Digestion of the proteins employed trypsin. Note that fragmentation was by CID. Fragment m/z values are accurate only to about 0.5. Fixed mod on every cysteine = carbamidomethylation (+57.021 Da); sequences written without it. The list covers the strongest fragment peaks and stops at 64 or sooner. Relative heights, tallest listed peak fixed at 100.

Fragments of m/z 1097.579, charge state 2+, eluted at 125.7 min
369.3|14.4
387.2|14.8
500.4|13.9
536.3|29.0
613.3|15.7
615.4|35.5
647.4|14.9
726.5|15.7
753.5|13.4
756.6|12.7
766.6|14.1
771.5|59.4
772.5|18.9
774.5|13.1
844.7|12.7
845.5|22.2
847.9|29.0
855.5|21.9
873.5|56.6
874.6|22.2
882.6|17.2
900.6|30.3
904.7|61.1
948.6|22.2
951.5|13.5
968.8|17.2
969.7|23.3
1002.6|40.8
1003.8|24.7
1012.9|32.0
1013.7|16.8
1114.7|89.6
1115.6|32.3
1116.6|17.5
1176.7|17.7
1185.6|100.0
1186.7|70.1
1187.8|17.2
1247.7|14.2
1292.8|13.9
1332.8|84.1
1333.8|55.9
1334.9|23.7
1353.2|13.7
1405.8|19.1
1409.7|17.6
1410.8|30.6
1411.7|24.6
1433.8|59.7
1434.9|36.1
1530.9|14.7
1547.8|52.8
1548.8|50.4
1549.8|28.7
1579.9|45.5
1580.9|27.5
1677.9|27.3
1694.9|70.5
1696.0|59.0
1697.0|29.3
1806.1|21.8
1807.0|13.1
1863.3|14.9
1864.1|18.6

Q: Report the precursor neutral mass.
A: That works out to 2193.143 Da: (m/z − 1.00728) × 2.

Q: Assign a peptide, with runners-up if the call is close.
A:
#1 GLSEIFNTFALTERPELEK, high, 99%

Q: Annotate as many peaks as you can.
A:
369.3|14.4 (b4-H2O)
387.2|14.8 (b4)
500.4|13.9 (b5)
536.3|29.0 (?)
613.3|15.7 (?)
615.4|35.5 (y5)
647.4|14.9 (b6)
726.5|15.7 (?)
753.5|13.4 (y6-H2O)
756.6|12.7 (?)
766.6|14.1 (?)
771.5|59.4 (y6)
772.5|18.9 (y6+i)
774.5|13.1 (y13^2)
844.7|12.7 (?)
845.5|22.2 (b8-NH3)
847.9|29.0 (y14^2)
855.5|21.9 (?)
873.5|56.6 (?)
874.6|22.2 (?)
882.6|17.2 (y7-H2O)
900.6|30.3 (y7)
904.7|61.1 (y15^2)
948.6|22.2 (?)
951.5|13.5 (?)
968.8|17.2 (?)
969.7|23.3 (?)
1002.6|40.8 (?)
1003.8|24.7 (?)
1012.9|32.0 (y17^2)
1013.7|16.8 (?)
1114.7|89.6 (y9)
1115.6|32.3 (y9+i)
1116.6|17.5 (?)
1176.7|17.7 (b11-NH3)
1185.6|100.0 (y10)
1186.7|70.1 (y10+i)
1187.8|17.2 (?)
1247.7|14.2 (?)
1292.8|13.9 (?)
1332.8|84.1 (y11)
1333.8|55.9 (y11+i)
1334.9|23.7 (?)
1353.2|13.7 (?)
1405.8|19.1 (b13-H2O)
1409.7|17.6 (?)
1410.8|30.6 (?)
1411.7|24.6 (?)
1433.8|59.7 (y12)
1434.9|36.1 (y12+i)
1530.9|14.7 (?)
1547.8|52.8 (y13)
1548.8|50.4 (y13+i)
1549.8|28.7 (?)
1579.9|45.5 (b14)
1580.9|27.5 (b14+i)
1677.9|27.3 (y14-NH3)
1694.9|70.5 (y14)
1696.0|59.0 (y14+i)
1697.0|29.3 (?)
1806.1|21.8 (?)
1807.0|13.1 (?)
1863.3|14.9 (?)
1864.1|18.6 (?)

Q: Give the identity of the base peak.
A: The annotation at m/z 1185.6 is y10, which stands for the last 10 residues (ALTERPELEK), charge 1+.

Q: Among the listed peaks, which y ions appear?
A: y5, y6, y7, y9, y10, y11, y12, y13, y14, y15 and y17.

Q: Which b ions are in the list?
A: b4, b5, b6 and b14.